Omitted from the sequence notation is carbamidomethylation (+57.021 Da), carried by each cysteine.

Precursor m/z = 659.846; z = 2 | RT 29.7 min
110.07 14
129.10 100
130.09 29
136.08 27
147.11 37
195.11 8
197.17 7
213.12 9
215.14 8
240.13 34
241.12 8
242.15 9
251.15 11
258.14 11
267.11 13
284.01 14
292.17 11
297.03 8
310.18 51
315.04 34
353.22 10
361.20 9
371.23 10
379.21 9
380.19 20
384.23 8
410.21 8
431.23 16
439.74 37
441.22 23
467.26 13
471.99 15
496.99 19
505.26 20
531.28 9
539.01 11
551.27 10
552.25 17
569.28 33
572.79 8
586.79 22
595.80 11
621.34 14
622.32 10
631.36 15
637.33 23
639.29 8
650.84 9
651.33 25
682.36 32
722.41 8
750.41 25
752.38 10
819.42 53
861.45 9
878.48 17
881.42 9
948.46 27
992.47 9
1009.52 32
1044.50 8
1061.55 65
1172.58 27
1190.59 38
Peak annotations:
- y1-H2O, 129.10
- y8, 1061.55
- y6, 819.42
- y2, 310.18
- y9, 1190.59
- y1, 147.11
- b7²⁺, 439.74
- b2-H2O, 240.13
- y4, 569.28
- y5, 682.36
- b8, 1009.52
- y1-NH3, 130.09
- y7, 948.46
- b9, 1172.58
- imm(Y), 136.08
- precursor-NH3²⁺, 651.33
- b5, 637.33
- y3, 441.22
- b9²⁺, 586.79
- b8²⁺, 505.26
- int(LEH), 380.19
- b7, 878.48
- y4-NH3, 552.25
- b7-NH3²⁺, 431.23
- imm(H), 110.07
- int(HL), 251.15
- y9²⁺, 595.80
- y2-H2O, 292.17
- b2, 258.14
- b3, 371.23
- b3-H2O, 353.22
- y4-H2O, 551.27
- b7-NH3, 861.45
- int(HLQ), 379.21
- precursor-H2O²⁺, 650.84
- y8²⁺, 531.28
- int(LQ), 242.15
- b2-NH3, 241.12
- y6²⁺, 410.21
Plausible peptides: {"KELEHLQMYK": "secure"}
Mods: none | Molecular formula: C59H95N15O17S | Calculated mass: 1317.6751 Da | Source protein: Rab11 family-interacting protein 4 (RAB11FIP4, Q86YS3) | Residues: 505-514 | Measured neutral mass: 1317.677 Da

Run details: The sample analysed here came from Homo sapiens. Digestion: trypsin. These are HCD spectra.